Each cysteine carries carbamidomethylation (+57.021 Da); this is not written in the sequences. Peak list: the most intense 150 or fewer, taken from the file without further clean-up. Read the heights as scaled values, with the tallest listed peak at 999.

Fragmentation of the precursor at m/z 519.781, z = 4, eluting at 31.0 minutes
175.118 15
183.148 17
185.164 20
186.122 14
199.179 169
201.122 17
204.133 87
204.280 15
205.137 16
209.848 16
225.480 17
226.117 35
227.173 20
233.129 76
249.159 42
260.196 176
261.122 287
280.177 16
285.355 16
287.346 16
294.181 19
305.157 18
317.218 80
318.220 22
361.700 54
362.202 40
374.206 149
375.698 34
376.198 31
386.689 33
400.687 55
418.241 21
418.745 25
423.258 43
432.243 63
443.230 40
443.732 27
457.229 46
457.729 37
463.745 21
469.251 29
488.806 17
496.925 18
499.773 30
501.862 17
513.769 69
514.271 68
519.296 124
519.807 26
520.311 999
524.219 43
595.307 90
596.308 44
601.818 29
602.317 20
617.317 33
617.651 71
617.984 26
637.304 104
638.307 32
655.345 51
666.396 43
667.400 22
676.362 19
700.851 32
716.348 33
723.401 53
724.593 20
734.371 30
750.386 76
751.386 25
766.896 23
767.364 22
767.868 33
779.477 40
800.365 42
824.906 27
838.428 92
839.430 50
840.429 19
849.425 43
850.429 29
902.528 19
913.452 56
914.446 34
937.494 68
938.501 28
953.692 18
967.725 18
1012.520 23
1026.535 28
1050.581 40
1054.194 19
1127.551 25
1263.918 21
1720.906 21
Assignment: LIDDRHLYLVDKYDIGK (99%)
Modified residues: none | Chemical formula: C95H150N24O28 | Calculated mass: 2075.1051 Da | Species: Flavobacterium johnsoniae | Observed mass: 2075.095 Da | Order not fixed by the main ion series: R5-H6, L7-Y8, G16-K17
Peaks accounted for: 186.122 y2-H2O, 199.179 a2, 204.133 y2, 205.137 y2 isotope, 227.173 b2, 317.218 y3, 318.220 y3 isotope, 375.698 b6++, 376.198 b6++ isotope, 432.243 y4, 457.229 b4, 469.251 y8++, 513.769 b8++, 514.271 b8++ isotope, 524.219 internal-DDRH, 595.307 y5, 596.308 y5 isotope, 617.317 y15+++, 617.651 y15+++ isotope, 617.984 y15+++ 2nd isotope, 723.401 y6, 750.386 b6, 751.386 b6 isotope, 838.428 y7, 839.430 y7 isotope, 840.429 y7 2nd isotope, 937.494 y8, 938.501 y8 isotope, 1026.535 b8, 1050.581 y9

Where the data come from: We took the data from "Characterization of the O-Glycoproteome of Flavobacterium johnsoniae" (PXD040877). Sample source (organism): Flavobacterium johnsoniae UW101. Cells fractionated into membrane, soluble and culture fluid; SDS-PAGE, 12 gel bands excised, in-gel trypsin digestion; label-free LC-MS/MS on Orbitrap Fusion Lumos. Proteolysis: trypsin. The instrument used was Orbitrap Fusion Lumos.